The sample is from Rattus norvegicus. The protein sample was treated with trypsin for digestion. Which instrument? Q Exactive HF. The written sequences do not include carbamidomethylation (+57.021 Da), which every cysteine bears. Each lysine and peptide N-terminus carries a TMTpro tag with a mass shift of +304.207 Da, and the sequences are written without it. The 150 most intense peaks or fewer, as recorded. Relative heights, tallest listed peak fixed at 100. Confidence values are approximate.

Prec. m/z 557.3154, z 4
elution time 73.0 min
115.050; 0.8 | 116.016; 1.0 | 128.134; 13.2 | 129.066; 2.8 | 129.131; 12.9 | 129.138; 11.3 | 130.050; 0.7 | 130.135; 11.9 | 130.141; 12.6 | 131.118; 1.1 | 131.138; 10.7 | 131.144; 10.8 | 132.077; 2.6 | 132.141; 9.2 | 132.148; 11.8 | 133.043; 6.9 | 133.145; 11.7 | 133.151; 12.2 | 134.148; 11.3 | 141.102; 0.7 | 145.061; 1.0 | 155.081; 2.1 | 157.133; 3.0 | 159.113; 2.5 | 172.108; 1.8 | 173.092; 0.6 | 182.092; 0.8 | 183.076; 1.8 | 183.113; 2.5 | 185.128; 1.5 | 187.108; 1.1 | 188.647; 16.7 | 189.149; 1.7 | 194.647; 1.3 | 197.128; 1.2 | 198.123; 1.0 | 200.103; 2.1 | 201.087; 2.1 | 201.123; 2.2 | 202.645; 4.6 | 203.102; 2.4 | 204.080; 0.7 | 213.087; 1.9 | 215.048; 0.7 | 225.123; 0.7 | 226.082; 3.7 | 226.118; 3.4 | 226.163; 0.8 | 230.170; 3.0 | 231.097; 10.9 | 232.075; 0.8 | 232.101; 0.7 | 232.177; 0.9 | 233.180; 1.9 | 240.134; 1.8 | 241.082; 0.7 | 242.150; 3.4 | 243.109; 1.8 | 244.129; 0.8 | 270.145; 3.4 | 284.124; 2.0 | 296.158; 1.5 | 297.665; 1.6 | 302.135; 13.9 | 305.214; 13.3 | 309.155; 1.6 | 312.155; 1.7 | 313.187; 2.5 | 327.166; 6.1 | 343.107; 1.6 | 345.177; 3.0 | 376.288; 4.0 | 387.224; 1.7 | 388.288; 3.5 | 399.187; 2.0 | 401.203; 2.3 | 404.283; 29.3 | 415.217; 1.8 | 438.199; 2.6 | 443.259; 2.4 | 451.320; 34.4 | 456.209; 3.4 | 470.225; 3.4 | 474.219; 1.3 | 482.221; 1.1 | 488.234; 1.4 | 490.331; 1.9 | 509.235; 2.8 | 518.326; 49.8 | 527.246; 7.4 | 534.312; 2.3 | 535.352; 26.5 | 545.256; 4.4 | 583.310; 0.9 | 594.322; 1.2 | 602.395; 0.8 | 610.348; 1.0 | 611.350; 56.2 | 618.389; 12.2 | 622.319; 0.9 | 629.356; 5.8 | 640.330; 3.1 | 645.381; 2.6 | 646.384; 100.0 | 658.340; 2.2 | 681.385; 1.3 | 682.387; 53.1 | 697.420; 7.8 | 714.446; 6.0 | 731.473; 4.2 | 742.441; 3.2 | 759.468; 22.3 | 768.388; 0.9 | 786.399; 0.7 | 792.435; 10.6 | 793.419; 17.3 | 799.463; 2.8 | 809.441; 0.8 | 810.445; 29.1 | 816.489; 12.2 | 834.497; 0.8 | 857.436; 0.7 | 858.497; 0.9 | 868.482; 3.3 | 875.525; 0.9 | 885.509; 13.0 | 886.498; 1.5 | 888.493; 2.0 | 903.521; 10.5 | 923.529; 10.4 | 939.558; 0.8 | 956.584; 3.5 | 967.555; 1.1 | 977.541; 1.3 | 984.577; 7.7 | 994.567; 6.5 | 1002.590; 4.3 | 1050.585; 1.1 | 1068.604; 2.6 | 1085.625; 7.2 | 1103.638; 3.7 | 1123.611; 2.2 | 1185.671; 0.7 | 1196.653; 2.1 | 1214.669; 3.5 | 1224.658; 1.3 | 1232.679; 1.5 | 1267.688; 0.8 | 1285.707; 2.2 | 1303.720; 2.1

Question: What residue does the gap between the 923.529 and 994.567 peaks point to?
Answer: gap=71.038; residue=alanine (A); residue mass=71.037

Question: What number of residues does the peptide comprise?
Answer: 15 amino acid residues.

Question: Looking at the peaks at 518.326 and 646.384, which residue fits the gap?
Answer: Here the gap is 128.058, a match for glutamine (Q) with its residue mass of 128.059.

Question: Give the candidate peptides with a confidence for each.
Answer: VNQIGSVTEAIQACK, 99%

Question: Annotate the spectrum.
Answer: 451.320 y1; 226.163 y1^2; 611.350 y2; 682.387 y3; 810.445 y4; 923.529 y5; 994.567 y6; 1123.611 y7; 1224.658 y8; 404.283 b1; 518.326 b2; 646.384 b3; 759.468 b4; 816.489 b5; 903.521 b6; 1002.590 b7; 1103.638 b8; 1232.679 b9; 1303.720 b10; 594.322 y2-17; 297.665 y2-17^2; 792.435 y4-18; 793.419 y4-17; 977.541 y6-17; 629.356 b3-17; 742.441 b4-17; 799.463 b5-17; 885.509 b6-18; 886.498 b6-17; 984.577 b7-18; 1085.625 b8-18; 1214.669 b9-18; 1285.707 b10-18; 376.288 a1; 490.331 a2; 618.389 a3; 731.473 a4; 875.525 a6; 145.061 int GS; 157.133 int AI-28; 159.113 int SV-28; 172.108 int QA-28; 173.092 int EA-28; 183.076 int EA-18; 183.113 int VT-18; 185.128 int AI; 187.108 int SV; 200.103 int QA; 201.087 int EA; 201.123 int VT; 203.102 int TE-28; 204.080 int AC-28; 213.087 int TE-18; 226.118 int GSV-18; 231.097 int TE; 232.075 int AC; 242.150 int QI; 243.109 int NQ; 244.129 int GSV; 284.124 int TEA-18; 302.135 int TEA; 313.187 int AIQ; 345.177 int GSVT; 401.203 int VTEA; 415.217 int TEAI; 133.043 Imm-C(cam); 305.214 cleaved tag; 128.134 reporter; 129.131 reporter; 129.138 reporter; 130.135 reporter; 130.141 reporter; 131.138 reporter; 131.144 reporter; 132.141 reporter; 132.148 reporter; 133.145 reporter; 133.151 reporter; 134.148 reporter; 232.101 int TE iso1